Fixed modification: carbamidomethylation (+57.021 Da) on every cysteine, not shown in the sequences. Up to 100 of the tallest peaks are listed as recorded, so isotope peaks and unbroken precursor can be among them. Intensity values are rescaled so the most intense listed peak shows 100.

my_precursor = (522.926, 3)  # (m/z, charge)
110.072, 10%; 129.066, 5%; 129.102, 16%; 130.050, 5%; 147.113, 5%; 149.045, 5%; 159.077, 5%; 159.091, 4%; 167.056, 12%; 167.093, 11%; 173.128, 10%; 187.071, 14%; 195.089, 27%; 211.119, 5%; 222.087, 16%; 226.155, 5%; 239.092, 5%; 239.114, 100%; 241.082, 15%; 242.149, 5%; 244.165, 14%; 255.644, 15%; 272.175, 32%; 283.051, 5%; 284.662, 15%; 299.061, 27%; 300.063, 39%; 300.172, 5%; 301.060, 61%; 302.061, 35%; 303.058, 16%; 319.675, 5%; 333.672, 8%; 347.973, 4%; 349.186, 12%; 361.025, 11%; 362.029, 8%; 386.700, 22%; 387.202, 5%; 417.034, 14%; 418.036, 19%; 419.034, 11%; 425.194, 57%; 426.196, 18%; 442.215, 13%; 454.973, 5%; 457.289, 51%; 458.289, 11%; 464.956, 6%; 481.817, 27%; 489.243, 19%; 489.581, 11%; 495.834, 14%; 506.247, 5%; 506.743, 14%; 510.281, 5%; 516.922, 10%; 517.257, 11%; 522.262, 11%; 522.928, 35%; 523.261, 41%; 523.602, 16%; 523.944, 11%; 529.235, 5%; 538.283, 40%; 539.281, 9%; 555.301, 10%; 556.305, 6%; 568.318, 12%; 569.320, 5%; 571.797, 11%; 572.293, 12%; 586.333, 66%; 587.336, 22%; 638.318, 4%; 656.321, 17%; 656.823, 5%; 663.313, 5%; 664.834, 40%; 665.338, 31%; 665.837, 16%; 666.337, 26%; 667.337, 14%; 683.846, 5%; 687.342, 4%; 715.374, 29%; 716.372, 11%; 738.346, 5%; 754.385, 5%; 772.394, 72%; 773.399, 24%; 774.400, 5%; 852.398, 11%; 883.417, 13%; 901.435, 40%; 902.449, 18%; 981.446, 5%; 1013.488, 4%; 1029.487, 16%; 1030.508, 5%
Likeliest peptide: THWIQEGEEGRPK (0.99)
Theoretical neutral mass: 1565.7587 Da | Share of listed intensity explained: 65% | Bond coverage: 11 of 12
Peaks accounted for:
110.072	immonium H
129.102	y(1)-H2O
147.113	y(1)
159.077	internal EG-CO
159.091	immonium W
187.071	internal EG
211.119	a(2)
226.155	y(2)-H2O
239.114	b(2)
242.149	internal IQ
244.165	y(2)
272.175	internal WI-CO
284.662	y(5)-H2O++
300.172	internal WI
333.672	b(5)++
349.186	y(6)-H2O++
386.700	y(7)++
387.202	y(7)++ iso1
425.194	b(3)
426.196	b(3) iso1
442.215	y(8)-H2O++
457.289	y(4)
458.289	y(4) iso1
489.243	y(12)+++
489.581	y(12)+++ iso1
506.247	y(9)-H2O++
506.743	y(9)-NH3++
510.281	a(4)
516.922	parent-H2O+++
517.257	parent-NH3+++
522.928	parent+++
523.261	parent+++ iso1
538.283	b(4)
568.318	y(5)-H2O
569.320	y(5)-H2O iso1
571.797	y(10)++
572.293	y(10)++ iso1
586.333	y(5)
587.336	y(5) iso1
656.321	y(11)-NH3++
656.823	y(11)-NH3++ iso1
664.834	y(11)++
665.338	y(11)++ iso1
665.837	y(11)++ iso2
715.374	y(6)
716.372	y(6) iso1
754.385	y(7)-H2O
772.394	y(7)
773.399	y(7) iso1
774.400	y(7) iso2
852.398	b(7)
883.417	y(8)-H2O
901.435	y(8)
981.446	b(8)
1029.487	y(9)

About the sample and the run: This one is from Homo sapiens. Fragmentation by HCD.